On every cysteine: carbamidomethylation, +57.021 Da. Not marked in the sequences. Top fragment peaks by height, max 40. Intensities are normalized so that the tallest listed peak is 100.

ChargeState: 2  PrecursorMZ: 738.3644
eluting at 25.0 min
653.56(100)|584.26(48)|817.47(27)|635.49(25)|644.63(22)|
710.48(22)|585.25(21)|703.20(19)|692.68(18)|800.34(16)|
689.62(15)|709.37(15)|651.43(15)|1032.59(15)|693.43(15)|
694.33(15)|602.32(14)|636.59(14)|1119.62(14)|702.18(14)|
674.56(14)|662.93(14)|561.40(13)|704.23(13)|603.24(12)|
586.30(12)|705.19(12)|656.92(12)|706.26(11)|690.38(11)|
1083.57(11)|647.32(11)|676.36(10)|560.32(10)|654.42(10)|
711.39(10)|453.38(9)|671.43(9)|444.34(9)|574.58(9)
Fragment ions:
| m/z | ion |
|---|---|
| 561.40 | y5 |
| 817.47 | y7 |
| 1032.59 | y9 |
| 1119.62 | y10 |
| 560.32 | y10++ |
| 653.56 | y11++ |
| 444.34 | b4 |
| 671.43 | y6-H2O |
Putative peptide: AVWSSQQQQQTGK
Confidence: high, 99%
Other candidates: n/a
Mods: none
Formula: C62H98N20O22
Calculated mass: 1474.7165 Da
Error: -1.5 ppm
Share of listed intensity explained: 29%
Bond coverage: 5 of 12
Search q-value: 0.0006
Protein match: Uncharacterized protein (TCDM_13998, V5BAT7)
Residues: 308-320
Taxon: Trypanosoma cruzi
Measured neutral mass: 1474.714 Da
Order not fixed by the main ion series: A1-V2, S5-Q6, Q9-K13

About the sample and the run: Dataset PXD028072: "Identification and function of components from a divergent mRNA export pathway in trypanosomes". The biological material was derived from Trypanosoma cruzi Dm28c. Experimental condition: strain: Dm28c; genotype: wild type. Enzyme: trypsin. Instrument | LTQ Orbitrap XL ETD. Fragment masses are of low resolution, good to about 0.5 m/z.